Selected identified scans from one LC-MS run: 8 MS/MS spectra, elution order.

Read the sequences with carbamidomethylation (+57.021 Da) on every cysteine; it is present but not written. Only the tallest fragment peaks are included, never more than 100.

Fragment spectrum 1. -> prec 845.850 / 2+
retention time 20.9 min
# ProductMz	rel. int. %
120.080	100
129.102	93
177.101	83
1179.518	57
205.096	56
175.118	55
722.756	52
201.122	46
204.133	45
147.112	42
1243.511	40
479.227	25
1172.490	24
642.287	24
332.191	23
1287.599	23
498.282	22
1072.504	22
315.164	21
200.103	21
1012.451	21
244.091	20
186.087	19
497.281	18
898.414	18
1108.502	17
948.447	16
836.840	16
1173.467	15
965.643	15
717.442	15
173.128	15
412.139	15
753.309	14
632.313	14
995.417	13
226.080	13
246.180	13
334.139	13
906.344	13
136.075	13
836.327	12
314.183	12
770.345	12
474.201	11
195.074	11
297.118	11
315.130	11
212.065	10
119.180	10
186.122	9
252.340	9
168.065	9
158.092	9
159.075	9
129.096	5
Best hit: GFENACNQQYM[Oxidation]QGK
Probability correct: 99%
Residues the ladder does not order: G1-F2, A5-C6
Matched peaks:
147.112  y1
204.133  y2
332.191  y3
479.227  y4
642.287  y5
770.345  y6
898.414  y7
1012.451  y8
1243.511  y10
205.096  b2
334.139  b3
129.102  y1-H2O
186.122  y2-H2O
314.183  y3-H2O
315.164  y3-NH3
948.447  y8-CH4SO
995.417  y8-NH3
1179.518  y10-CH4SO
177.101  a2
836.840  parent-H2O++
158.092  NA-CO internal
186.087  NA internal
226.080  EN-H2O internal
244.091  EN internal
297.118  ENA-H2O internal
315.130  ENA internal
120.080  imm F
136.075  imm Y

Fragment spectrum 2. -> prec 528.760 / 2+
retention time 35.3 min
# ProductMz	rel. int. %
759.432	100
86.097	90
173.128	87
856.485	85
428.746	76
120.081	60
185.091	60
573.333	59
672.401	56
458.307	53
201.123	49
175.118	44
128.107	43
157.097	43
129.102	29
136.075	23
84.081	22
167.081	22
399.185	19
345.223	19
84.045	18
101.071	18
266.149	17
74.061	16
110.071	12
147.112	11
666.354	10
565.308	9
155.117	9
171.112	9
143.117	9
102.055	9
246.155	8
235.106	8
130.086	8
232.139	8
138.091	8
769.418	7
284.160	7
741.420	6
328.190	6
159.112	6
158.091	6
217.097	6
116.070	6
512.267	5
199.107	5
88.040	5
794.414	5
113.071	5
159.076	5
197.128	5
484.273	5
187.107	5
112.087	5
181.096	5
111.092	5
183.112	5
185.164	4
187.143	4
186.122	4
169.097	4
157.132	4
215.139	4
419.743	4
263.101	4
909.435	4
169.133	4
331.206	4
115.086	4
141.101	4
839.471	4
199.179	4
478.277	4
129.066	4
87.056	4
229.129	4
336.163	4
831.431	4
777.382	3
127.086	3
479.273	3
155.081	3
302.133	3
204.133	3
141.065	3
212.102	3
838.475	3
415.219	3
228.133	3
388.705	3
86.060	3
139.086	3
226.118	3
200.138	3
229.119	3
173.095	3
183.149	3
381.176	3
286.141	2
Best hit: FDQTSFVGR
Probability correct: 90%
Residues the ladder does not order: none
Matched peaks:
175.118  y1
232.139  y2
331.206  y3
478.277  y4
565.308  y5
666.354  y6
794.414  y7
909.435  y8
263.101  b2
158.091  y1-NH3
777.382  y7-NH3
388.705  y7-H2O++
235.106  a2
74.061  imm T
84.045  imm Q-NH3
88.040  imm D
101.071  imm Q
112.087  imm R-NH3
120.081  imm F
Likely co-fragmented peptide: VTPSVDIVAR, 2+, precursor 528.81. Ions: b2 201.123, y2 246.155, y3 345.223, y4 458.307, b5 484.273, y5 573.333, y6 672.401, y7 759.432, y8 856.485

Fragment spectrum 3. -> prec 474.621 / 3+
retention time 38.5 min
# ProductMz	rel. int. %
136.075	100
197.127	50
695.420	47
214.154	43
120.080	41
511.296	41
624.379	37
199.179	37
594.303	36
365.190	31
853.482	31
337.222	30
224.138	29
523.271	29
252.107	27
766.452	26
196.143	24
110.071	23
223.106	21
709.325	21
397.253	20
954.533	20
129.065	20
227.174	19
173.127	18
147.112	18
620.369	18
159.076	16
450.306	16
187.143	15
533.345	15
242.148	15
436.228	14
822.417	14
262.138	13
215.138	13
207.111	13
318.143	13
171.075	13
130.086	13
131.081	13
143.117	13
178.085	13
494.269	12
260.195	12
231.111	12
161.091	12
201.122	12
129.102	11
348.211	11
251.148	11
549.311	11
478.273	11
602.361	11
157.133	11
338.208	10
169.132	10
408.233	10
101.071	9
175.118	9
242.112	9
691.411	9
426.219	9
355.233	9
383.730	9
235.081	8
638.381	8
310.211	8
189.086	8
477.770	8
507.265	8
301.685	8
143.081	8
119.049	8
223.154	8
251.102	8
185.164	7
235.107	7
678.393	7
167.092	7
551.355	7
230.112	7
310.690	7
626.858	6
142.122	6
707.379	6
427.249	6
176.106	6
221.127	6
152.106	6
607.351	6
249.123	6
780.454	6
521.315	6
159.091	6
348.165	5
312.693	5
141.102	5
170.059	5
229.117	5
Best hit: QIILTSAAINHIK
Probability correct: 99%
Residues the ladder does not order: Q1-I2
Matched peaks:
147.112  y1
260.195  y2
397.253  y3
511.296  y4
624.379  y5
312.693  y5++
695.420  y6
348.211  y6++
766.452  y7
383.730  y7++
853.482  y8
427.249  y8++
954.533  y9
477.770  y9++
242.148  b2
355.233  b3
129.102  y1-H2O
130.086  y1-NH3
494.269  y4-NH3
607.351  y5-NH3
678.393  y6-NH3
224.138  b2-H2O
337.222  b3-H2O
338.208  b3-NH3
450.306  b4-H2O
551.355  b5-H2O
780.454  b8-H2O
101.071  a1
214.154  a2
230.112  SAA internal
365.190  INH internal
436.228  AINH internal
478.273  INHI internal
110.071  imm H

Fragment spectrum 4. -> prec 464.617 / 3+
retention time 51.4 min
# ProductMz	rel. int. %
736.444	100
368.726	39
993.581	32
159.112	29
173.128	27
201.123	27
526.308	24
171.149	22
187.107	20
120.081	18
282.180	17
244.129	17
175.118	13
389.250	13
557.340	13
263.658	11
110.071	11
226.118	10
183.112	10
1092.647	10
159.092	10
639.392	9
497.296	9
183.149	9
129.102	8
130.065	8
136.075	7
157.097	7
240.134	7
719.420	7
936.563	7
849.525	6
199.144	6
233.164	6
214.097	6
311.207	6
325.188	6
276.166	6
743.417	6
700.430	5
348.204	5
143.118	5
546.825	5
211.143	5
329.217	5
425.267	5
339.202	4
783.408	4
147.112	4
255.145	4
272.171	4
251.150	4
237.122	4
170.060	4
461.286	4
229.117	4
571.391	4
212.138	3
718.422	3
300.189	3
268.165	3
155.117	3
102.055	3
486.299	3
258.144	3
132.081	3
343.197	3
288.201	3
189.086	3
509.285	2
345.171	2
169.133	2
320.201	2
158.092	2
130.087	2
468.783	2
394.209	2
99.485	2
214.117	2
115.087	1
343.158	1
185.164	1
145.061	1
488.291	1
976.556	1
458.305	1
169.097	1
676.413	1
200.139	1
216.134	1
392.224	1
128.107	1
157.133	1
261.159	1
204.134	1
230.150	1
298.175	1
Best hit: ISVVGSLPLHLTR
Probability correct: 99%
Residues the ladder does not order: I1-S2
Matched peaks:
175.118  y1
276.166  y2
389.250  y3
526.308  y4
263.658  y4++
639.392  y5
320.201  y5++
736.444  y6
368.726  y6++
849.525  y7
425.267  y7++
936.563  y8
468.783  y8++
993.581  y9
497.296  y9++
1092.647  y10
546.825  y10++
201.123  b2
300.189  b3
158.092  y1-NH3
509.285  y4-NH3
255.145  y4-NH3++
719.420  y6-NH3
976.556  y9-NH3
488.291  y9-H2O++
183.112  b2-H2O
282.180  b3-H2O
173.128  a2
129.102  VG-CO internal
145.061  GS internal
157.097  VG internal
159.112  SV-CO internal
169.097  SV-H2O internal
171.149  VV-CO internal
183.149  LP-CO internal
187.107  SV internal
199.144  VV internal
211.143  LP internal
226.118  VGS-H2O internal
240.134  GSL-H2O internal
244.129  VGS internal
251.150  LH internal
258.144  GSL internal
298.175  SLP internal
343.197  SVVG internal
348.204  PLH internal
461.286  LPLH internal
110.071  imm H

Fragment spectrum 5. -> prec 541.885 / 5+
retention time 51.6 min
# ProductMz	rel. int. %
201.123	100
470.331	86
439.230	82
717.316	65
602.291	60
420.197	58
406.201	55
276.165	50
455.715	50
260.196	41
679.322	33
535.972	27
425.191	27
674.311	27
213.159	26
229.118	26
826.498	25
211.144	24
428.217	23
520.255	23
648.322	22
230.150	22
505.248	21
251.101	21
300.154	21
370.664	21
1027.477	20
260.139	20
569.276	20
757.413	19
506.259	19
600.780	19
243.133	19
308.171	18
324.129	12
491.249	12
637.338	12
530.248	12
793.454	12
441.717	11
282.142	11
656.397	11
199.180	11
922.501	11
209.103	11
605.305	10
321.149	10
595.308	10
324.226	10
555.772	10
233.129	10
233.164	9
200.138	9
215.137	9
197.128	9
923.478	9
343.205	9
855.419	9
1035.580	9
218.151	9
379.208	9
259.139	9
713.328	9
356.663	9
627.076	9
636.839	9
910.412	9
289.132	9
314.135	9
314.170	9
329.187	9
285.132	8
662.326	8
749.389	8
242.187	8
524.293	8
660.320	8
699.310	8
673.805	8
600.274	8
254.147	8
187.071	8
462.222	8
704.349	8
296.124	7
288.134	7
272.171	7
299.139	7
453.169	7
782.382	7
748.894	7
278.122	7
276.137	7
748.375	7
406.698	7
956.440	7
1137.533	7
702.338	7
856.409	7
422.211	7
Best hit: SIVAHHEAGHAVAGWFLEHADPLLK
Probability correct: 90%
Residues the ladder does not order: S1-I2, V3-H10, A13-F16, A20-D21, P22-L23, L24-K25
Matched peaks:
260.196  y2
470.331  y4
656.397  y6
793.454  y7
922.501  y8
308.171  y8+++
1035.580  y9
748.894  y13++
201.123  b2
520.255  b10++
555.772  b11++
605.305  b12++
595.308  b17+++
242.187  y2-H2O
314.170  b6-H2O++
324.129  HAD internal
324.226  PLL internal
379.208  HAVA internal
453.169  EHAD internal
749.389  y13++ isotope

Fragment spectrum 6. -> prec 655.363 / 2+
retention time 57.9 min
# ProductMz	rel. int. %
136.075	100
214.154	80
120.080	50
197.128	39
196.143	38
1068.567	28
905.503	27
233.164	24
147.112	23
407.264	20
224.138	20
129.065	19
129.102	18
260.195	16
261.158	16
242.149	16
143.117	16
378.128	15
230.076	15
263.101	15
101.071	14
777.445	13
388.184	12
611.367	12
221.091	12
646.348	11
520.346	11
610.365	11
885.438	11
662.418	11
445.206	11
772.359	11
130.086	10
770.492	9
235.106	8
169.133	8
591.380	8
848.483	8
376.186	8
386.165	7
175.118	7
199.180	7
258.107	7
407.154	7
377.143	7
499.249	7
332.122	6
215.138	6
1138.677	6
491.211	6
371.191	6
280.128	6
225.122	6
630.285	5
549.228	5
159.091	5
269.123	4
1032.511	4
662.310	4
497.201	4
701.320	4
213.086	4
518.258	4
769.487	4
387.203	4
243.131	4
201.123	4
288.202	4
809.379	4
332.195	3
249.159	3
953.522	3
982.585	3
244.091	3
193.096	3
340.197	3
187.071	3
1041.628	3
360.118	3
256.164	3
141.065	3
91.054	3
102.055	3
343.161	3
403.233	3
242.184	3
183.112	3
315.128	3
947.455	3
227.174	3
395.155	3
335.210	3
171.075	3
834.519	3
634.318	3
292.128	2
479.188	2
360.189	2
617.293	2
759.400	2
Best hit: QIYGADAALFLK
Probability correct: 99%
Residues the ladder does not order: Q1-I2
Matched peaks:
147.112  y1
260.195  y2
407.264  y3
520.346  y4
591.380  y5
662.418  y6
777.445  y7
848.483  y8
905.503  y9
1068.567  y10
242.149  b2
129.102  y1-H2O
130.086  y1-NH3
242.184  y2-H2O
224.138  b2-H2O
225.122  b2-NH3
387.203  b3-H2O
388.184  b3-NH3
445.206  b4-NH3
630.285  b6-H2O
701.320  b7-H2O
772.359  b8-H2O
885.438  b9-H2O
1032.511  b10-H2O
101.071  a1
214.154  a2
646.348  parent-H2O++
129.065  GA internal
187.071  AD internal
193.096  YG-CO internal
221.091  YG internal
233.164  LF-CO internal
244.091  GAD internal
256.164  AAL internal
258.107  ADA internal
261.158  LF internal
292.128  YGA internal
315.128  GADA internal
332.195  ALF internal
371.191  DAAL internal
403.233  AALF internal
407.154  YGAD internal
120.080  imm F
136.075  imm Y

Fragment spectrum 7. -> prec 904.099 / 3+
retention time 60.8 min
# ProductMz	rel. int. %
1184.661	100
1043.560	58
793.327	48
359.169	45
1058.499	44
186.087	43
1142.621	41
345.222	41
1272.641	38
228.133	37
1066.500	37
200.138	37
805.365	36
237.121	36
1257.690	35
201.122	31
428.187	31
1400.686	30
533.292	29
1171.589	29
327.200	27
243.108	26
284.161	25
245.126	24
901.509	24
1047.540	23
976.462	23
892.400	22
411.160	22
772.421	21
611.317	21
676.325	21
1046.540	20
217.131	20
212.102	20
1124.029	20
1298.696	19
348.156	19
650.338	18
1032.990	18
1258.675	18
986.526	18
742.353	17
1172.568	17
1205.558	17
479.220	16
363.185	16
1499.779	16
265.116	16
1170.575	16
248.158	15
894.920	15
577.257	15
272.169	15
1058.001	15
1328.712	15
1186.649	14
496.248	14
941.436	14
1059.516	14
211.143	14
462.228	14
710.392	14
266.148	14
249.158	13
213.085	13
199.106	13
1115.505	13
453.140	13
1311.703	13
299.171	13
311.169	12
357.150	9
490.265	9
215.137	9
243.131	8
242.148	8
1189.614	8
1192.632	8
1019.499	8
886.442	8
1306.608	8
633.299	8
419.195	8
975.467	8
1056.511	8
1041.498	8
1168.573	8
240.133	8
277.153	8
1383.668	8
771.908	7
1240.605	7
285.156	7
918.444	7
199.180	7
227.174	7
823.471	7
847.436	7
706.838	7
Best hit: VTTYNPWSIGREDLWVSEDNNSK
Probability correct: 90%
Residues the ladder does not order: V1-T2, T3-N5, W7-W15, S17-E18, N20-K23
Matched peaks:
462.228  y4
577.257  y5
793.327  y7
892.400  y8
1066.500  y18++
201.122  b2
676.325  b6
284.161  b3-H2O
1058.499  b18-H2O++

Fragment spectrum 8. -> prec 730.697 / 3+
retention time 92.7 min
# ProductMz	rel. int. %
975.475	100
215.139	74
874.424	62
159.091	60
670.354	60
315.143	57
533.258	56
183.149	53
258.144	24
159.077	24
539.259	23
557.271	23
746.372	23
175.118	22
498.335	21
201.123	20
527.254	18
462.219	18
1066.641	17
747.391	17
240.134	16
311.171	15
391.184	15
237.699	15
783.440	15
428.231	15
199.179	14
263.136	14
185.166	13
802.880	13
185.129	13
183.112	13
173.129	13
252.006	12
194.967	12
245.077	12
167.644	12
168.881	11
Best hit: EIWQLISDMVTGANVAADEK
Probability correct: 90%
Residues the ladder does not order: E1-Q4, S7-V10, G12-A13, N14-V15, D18-K20
Matched peaks:
391.184  y3
462.219  y4
533.258  y5
746.372  y7
874.424  y9
975.475  y10
557.271  b4
670.354  b5
783.440  b6
258.144  y2-H2O
539.259  b4-H2O
215.139  a2
159.077  TG internal
173.129  IS-CO internal
183.112  IS-H2O internal
201.123  IS internal
245.077  DE internal
315.143  WQ internal
428.231  IWQ internal
159.091  imm W

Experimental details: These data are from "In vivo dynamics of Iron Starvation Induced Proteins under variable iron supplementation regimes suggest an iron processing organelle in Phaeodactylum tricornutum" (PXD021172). The biological source of the sample is Phaeodactylum tricornutum. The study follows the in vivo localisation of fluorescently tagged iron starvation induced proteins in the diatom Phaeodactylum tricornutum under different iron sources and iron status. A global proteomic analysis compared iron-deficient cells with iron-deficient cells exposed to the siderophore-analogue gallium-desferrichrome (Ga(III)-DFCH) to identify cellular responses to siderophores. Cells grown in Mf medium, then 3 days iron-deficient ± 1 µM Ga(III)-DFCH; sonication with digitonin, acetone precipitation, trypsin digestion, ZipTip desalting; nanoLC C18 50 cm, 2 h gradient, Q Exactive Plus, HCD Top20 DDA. Conditions of this sample: material: cells. Digest: trypsin. Run on Q Exactive Plus.